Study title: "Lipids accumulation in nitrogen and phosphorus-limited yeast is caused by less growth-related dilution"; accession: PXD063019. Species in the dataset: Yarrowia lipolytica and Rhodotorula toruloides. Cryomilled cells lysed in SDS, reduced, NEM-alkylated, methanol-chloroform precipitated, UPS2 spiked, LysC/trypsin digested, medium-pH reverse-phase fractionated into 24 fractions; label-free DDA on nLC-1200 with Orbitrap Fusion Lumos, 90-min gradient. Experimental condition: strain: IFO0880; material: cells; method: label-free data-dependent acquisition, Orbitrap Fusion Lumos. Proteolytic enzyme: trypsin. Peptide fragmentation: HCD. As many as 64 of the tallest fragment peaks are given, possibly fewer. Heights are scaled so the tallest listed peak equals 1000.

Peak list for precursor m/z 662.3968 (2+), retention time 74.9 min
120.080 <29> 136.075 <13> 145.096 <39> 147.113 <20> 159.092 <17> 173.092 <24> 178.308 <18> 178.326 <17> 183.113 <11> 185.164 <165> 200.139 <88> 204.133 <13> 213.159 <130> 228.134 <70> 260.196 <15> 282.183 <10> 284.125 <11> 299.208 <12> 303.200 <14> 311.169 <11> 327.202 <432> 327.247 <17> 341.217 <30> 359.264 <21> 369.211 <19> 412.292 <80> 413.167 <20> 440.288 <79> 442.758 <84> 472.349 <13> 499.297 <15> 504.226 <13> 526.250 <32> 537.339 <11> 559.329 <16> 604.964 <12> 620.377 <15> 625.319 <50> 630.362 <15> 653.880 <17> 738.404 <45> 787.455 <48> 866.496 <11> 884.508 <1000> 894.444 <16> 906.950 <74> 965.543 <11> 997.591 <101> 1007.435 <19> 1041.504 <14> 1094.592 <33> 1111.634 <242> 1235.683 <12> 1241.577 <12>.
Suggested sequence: VLNLPGEEIVLK
Confidence in the match: almost certain
Chemical formula: C61H106N14O18; Share of listed intensity explained: 83%; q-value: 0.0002; Measured neutral mass: 1322.779 Da; Residues whose order the peaks leave open: V1-L2, G6-E8
Labelled peaks:
mz,ion
147.113,y1 +K
260.196,y2 +L
359.264,y3 +V
472.349,y4 +I
787.455,y7 +GEE
884.508,y8 +P
442.758,y8 2+
997.591,y9 +L
499.297,y9 2+
1111.634,y10 +N
213.159,b2 +VL
327.202,b3 +N
440.288,b4 +L
537.339,b5 +P
866.496,y8-H2O
185.164,a2
299.208,a3
412.292,a4
653.880,prec-NH3 2+
200.139,internal LN-CO
228.134,internal LN
284.125,internal PGE
341.217,internal LNL
413.167,internal PGEE
526.250,internal PGEEI
625.319,internal PGEEIV